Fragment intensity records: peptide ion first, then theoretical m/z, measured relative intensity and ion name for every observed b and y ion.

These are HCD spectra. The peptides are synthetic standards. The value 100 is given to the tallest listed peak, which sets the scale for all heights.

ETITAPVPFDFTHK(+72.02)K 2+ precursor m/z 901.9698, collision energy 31
(147.1128 m/z, 24) <y1>
(231.0975 m/z, 41) <b2>
(347.2289 m/z, 26) <y2>
(445.2293 m/z, 30) <b4>
(484.2878 m/z, 25) <y3>
(497.7533 m/z, 1) <y7^2+>
(546.2797 m/z, 39) <y8^2+>
(585.3355 m/z, 12) <y4>
(595.8138 m/z, 1) <y9^2+>
(679.8588 m/z, 1) <y11^2+>
(730.3826 m/z, 23) <y12^2+>
(732.4039 m/z, 26) <y5>
(847.4308 m/z, 3) <y6>
(1091.5520 m/z, 94) <y8>
(1218.6041 m/z, 3) <b11>
(1287.6732 m/z, 100) <y10>
(1358.7103 m/z, 20) <y11>
(1456.7107 m/z, 1) <b13>
(1459.7579 m/z, 6) <y12>

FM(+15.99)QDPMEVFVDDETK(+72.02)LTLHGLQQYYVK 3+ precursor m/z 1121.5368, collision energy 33
(147.1128 m/z, 28) <y1>
(246.1812 m/z, 21) <y2>
(295.1111 m/z, 100) <b2>
(409.2445 m/z, 28) <y3>
(423.1697 m/z, 21) <b3>
(538.1966 m/z, 52) <b4>
(568.2984 m/z, 6) <y9^2+>
(572.3079 m/z, 22) <y4>
(635.2494 m/z, 3) <b5>
(675.3643 m/z, 3) <y11^2+>
(700.3665 m/z, 17) <y5>
(731.9062 m/z, 3) <y12^2+>
(766.2899 m/z, 6) <b6>
(828.4250 m/z, 31) <y6>
(831.9643 m/z, 4) <y13^2+>
(882.4882 m/z, 6) <y14^2+>
(895.3325 m/z, 8) <b7>
(941.5091 m/z, 11) <y7>
(947.0095 m/z, 3) <y15^2+>
(994.4009 m/z, 10) <b8>
(998.5306 m/z, 62) <y8>
(1004.5229 m/z, 10) <y16^2+>
(1062.0364 m/z, 10) <y17^2+>
(1111.5706 m/z, 13) <y18^2+>
(1135.5895 m/z, 63) <y9>
(1185.1049 m/z, 23) <y19^2+>
(1234.6390 m/z, 11) <y20^2+>
(1248.6736 m/z, 24) <y10>
(1299.1603 m/z, 7) <y21^2+>
(1349.7212 m/z, 41) <y11>
(1364.6805 m/z, 4) <y22^2+>
(1413.2069 m/z, 22) <y23^2+>
(1462.8053 m/z, 23) <y12>
(1470.7205 m/z, 4) <y24^2+>
(1534.7498 m/z, 3) <y25^2+>
(1662.9214 m/z, 8) <y13>
(1763.9690 m/z, 6) <y14>
(1893.0116 m/z, 4) <y15>

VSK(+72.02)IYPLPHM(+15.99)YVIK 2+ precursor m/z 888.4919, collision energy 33
(147.1128 m/z, 26) <y1>
(387.2238 m/z, 94) <b3>
(452.2415 m/z, 9) <y7^2+>
(500.3079 m/z, 28) <b4>
(557.3099 m/z, 11) <y9^2+>
(663.3712 m/z, 11) <b5>
(903.4757 m/z, 76) <y7>
(1016.5598 m/z, 14) <y8>
(1113.6125 m/z, 100) <y9>
(1276.6759 m/z, 46) <y10>

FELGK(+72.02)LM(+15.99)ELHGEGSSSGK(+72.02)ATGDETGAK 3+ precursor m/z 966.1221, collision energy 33
(147.1128 m/z, 21) <y1>
(218.1499 m/z, 5) <y2>
(275.1714 m/z, 16) <y3>
(277.1183 m/z, 100) <b2>
(376.2191 m/z, 21) <y4>
(390.2024 m/z, 5) <b3>
(447.2238 m/z, 7) <b4>
(505.2617 m/z, 25) <y5>
(525.2591 m/z, 5) <y10^2+>
(620.2886 m/z, 9) <y6>
(677.3101 m/z, 28) <y7>
(778.3577 m/z, 50) <y8>
(849.3948 m/z, 63) <y9>
(874.3901 m/z, 17) <y18^2+>
(995.4534 m/z, 7) <y20^2+>
(1049.5110 m/z, 6) <y10>
(1068.9711 m/z, 11) <y21^2+>
(1106.5323 m/z, 18) <y11>
(1125.5132 m/z, 23) <y22^2+>
(1193.5645 m/z, 17) <y12>
(1254.0819 m/z, 11) <y24^2+>
(1280.5964 m/z, 14) <y13>
(1310.6240 m/z, 11) <y25^2+>
(1424.6499 m/z, 16) <y15>
(1553.6925 m/z, 6) <y16>
(1610.7140 m/z, 21) <y17>
(1747.7729 m/z, 6) <y18>

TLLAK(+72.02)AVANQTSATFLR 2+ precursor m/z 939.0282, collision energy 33
(175.1190 m/z, 16) <y1>
(215.1390 m/z, 51) <b2>
(288.2030 m/z, 6) <y2>
(328.2231 m/z, 29) <b3>
(399.2602 m/z, 14) <b4>
(435.2714 m/z, 9) <y3>
(536.3191 m/z, 12) <y4>
(599.3763 m/z, 10) <b5>
(607.3562 m/z, 8) <y5>
(670.4134 m/z, 9) <b6>
(694.3882 m/z, 16) <y6>
(769.4818 m/z, 2) <b7>
(795.4303 m/z, 22) <b15^2+>
(795.4359 m/z, 22) <y7>
(923.4945 m/z, 19) <y8>
(1037.5375 m/z, 56) <y9>
(1082.6205 m/z, 2) <b10>
(1108.5746 m/z, 100) <y10>
(1207.6429 m/z, 76) <y11>
(1278.6801 m/z, 96) <y12>
(1478.7961 m/z, 32) <y13>
(1549.8333 m/z, 20) <y14>
(1662.9174 m/z, 4) <y15>

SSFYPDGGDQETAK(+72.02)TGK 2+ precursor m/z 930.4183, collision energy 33
(147.1128 m/z, 19) <y1>
(204.1343 m/z, 13) <y2>
(305.1819 m/z, 28) <y3>
(322.1397 m/z, 33) <b3>
(485.2031 m/z, 9) <b4>
(505.2980 m/z, 22) <y4>
(576.3351 m/z, 8) <y5>
(582.2806 m/z, 24) <y11^2+>
(677.3828 m/z, 16) <y6>
(688.3204 m/z, 46) <y13^2+>
(769.8521 m/z, 11) <y14^2+>
(806.4254 m/z, 11) <y7>
(934.4840 m/z, 13) <y8>
(1106.5323 m/z, 10) <y10>
(1163.5538 m/z, 35) <y11>
(1278.5808 m/z, 22) <y12>
(1375.6335 m/z, 100) <y13>

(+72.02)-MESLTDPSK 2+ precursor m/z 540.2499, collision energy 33
(147.1128 m/z, 10) <y1>
(234.1448 m/z, 10) <y2>
(331.1976 m/z, 100) <y3>
(446.2245 m/z, 12) <y4>
(547.2722 m/z, 29) <y5>
(660.3563 m/z, 15) <y6>
(747.3883 m/z, 74) <y7>
(876.4309 m/z, 31) <y8>

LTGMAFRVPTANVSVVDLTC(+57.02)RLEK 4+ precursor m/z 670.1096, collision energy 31
(147.1128 m/z, 100) <y1>
(195.1234 m/z, 5) <y3^2+>
(215.1390 m/z, 69) <b2>
(272.1605 m/z, 36) <b3>
(273.1739 m/z, 9) <y4^2+>
(276.1554 m/z, 4) <y2>
(389.2074 m/z, 35) <b7^2+>
(403.2010 m/z, 14) <b4>
(460.2551 m/z, 21) <y7^2+>
(487.2680 m/z, 2) <b9^2+>
(517.7686 m/z, 4) <y8^2+>
(535.2872 m/z, 10) <y14^3+>
(545.3406 m/z, 9) <y4>
(573.3104 m/z, 3) <b11^2+>
(601.3207 m/z, 3) <y16^3+>
(616.8370 m/z, 20) <y10^2+>
(621.3065 m/z, 6) <b6>
(630.3319 m/z, 20) <b12^2+>
(660.3530 m/z, 9) <y11^2+>
(679.8661 m/z, 7) <b13^2+>
(686.3773 m/z, 12) <y18^3+>
(705.3712 m/z, 53) <y5>
(709.8872 m/z, 17) <y12^2+>
(735.4000 m/z, 4) <y19^3+>
(766.9087 m/z, 2) <y13^2+>
(802.4272 m/z, 32) <y14^2+>
(802.7593 m/z, 9) <y21^3+>
(806.4189 m/z, 28) <y6>
(821.7664 m/z, 44) <y22^3+>
(822.4505 m/z, 57) <b16^2+>
(855.4490 m/z, 44) <y23^3+>
(876.4760 m/z, 5) <b8>
(901.4775 m/z, 4) <y16^2+>
(919.5030 m/z, 28) <y7>
(951.0117 m/z, 6) <y17^2+>
(1034.5299 m/z, 40) <y8>
(1133.5983 m/z, 61) <y9>
(1138.1150 m/z, 8) <y20^2+>
(1145.0957 m/z, 7) <b21^2+>
(1145.6135 m/z, 7) <b11>
(1203.6353 m/z, 1) <y21^2+>
(1232.1460 m/z, 4) <y22^2+>
(1232.6667 m/z, 22) <y10>
(1259.6565 m/z, 2) <b12>
(1319.6987 m/z, 11) <y11>

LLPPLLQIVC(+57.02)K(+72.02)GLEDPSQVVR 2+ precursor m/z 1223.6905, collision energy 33
(175.1190 m/z, 20) <y1>
(227.1754 m/z, 4) <b2>
(274.1874 m/z, 3) <y2>
(324.2282 m/z, 6) <b3>
(421.2809 m/z, 26) <b4>
(534.3650 m/z, 3) <b5>
(685.3992 m/z, 100) <y6>
(800.4261 m/z, 8) <y7>
(929.4687 m/z, 6) <y8>
(1099.5742 m/z, 20) <y10>
(1299.6903 m/z, 9) <y11>

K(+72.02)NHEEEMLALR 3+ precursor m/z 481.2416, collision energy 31
(144.6051 m/z, 1) <y2^2+>
(175.1190 m/z, 56) <y1>
(180.1237 m/z, 1) <y3^2+>
(236.6657 m/z, 3) <y4^2+>
(288.2030 m/z, 26) <y2>
(291.1375 m/z, 5) <b4^2+>
(302.1860 m/z, 1) <y5^2+>
(315.1663 m/z, 3) <b2>
(355.6588 m/z, 7) <b5^2+>
(359.2401 m/z, 96) <y3>
(420.1801 m/z, 24) <b6^2+>
(431.2286 m/z, 2) <y7^2+>
(452.2252 m/z, 15) <b3>
(472.3242 m/z, 100) <y4>
(485.7004 m/z, 1) <b7^2+>
(581.2678 m/z, 12) <b4>
(603.3647 m/z, 42) <y5>
(621.3008 m/z, 2) <y10^2+>
(710.3104 m/z, 18) <b5>
(732.4073 m/z, 10) <y6>
(839.3530 m/z, 58) <b6>
(861.4499 m/z, 5) <y7>
(970.3935 m/z, 18) <b7>
(990.4924 m/z, 2) <y8>